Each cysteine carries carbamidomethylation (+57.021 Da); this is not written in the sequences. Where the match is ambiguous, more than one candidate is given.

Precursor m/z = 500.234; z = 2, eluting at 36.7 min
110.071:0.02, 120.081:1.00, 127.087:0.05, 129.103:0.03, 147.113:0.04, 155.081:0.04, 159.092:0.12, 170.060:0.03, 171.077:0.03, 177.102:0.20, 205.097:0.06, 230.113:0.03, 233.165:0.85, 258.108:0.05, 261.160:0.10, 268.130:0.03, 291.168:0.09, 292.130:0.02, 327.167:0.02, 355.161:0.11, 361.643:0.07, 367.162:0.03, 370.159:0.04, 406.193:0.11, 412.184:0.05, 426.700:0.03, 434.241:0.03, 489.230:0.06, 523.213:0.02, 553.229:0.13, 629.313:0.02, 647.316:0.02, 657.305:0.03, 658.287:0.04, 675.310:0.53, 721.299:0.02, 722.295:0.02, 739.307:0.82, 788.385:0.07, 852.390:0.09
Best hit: FIWM[Oxidation]DGSK (confident, 99%)
Mods: oxidation on M4
Elemental formula: C46H66N10O13S
Theoretical neutral mass: 998.4532 Da
Backbone bonds with an ion: 6 of 7
From protein: Macrophage mannose receptor 1 (Mrc1, D3ZD31)
Order not shown by the fragments: G6-S7
Peak annotations:
- 120.081: immonium F
- 233.165: a2
- 739.307: y6
- 675.310: y6-CH4SO
- 553.229: y5
- 159.092: immonium W
- 406.193: y4
- 261.160: b2
- 291.168: y3
- 852.390: y7
- 361.643: y6-NH3++
- 489.230: y5-CH4SO
- 147.113: y1
- 370.159: y6++
- 129.103: y1-H2O
- 426.700: y7++
- 721.299: y6-H2O

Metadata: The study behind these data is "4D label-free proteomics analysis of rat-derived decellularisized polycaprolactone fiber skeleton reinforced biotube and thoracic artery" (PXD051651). The origin of the sample is Rattus norvegicus. Conditions of this sample: material: decellularized polycaprolactone fiber reinforced biotube. The peptides come from proteins digested with trypsin. The instrument in this experiment was Orbitrap Fusion; ions were fragmented by HCD.